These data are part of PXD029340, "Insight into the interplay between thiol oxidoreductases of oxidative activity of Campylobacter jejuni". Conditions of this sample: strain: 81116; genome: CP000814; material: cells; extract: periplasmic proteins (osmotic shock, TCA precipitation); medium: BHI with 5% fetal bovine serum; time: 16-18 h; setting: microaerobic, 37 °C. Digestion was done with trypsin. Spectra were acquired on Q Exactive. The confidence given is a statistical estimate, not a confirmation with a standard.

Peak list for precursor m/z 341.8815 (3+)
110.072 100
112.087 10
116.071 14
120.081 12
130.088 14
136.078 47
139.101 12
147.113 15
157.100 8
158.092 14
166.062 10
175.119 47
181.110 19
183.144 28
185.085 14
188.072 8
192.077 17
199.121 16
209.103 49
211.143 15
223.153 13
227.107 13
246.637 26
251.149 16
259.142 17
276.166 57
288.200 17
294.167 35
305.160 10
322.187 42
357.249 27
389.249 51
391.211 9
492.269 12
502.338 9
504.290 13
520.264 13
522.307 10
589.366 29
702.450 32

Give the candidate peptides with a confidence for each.
#1 LAHLSLLTR - very high

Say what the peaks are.
| m/z | ion |
|---|---|
| 175.12 | y1 |
| 276.17 | y2 |
| 389.25 | y3 |
| 502.34 | y4 |
| 589.37 | y5 |
| 702.45 | y6 |
| 322.19 | b3 |
| 522.31 | b5 |
| 158.09 | y1-NH3 |
| 259.14 | y2-NH3 |
| 504.29 | b5-H2O |
| 181.11 | int. AH-CO |
| 209.10 | int. AH |
| 223.15 | int. HL-CO |
| 251.15 | int. HL |
| 110.07 | Imm-H |
| 112.09 | Imm-R-NH3 |

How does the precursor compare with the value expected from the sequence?
With a calculated m/z of 341.8818, the error comes to -1.0 ppm.

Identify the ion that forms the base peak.
The annotation at m/z 110.072 is Imm-H, which stands for the immonium ion of histidine.

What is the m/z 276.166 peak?
At m/z 276.166: y2, corresponding to the last 2 residues (TR), charge 1+.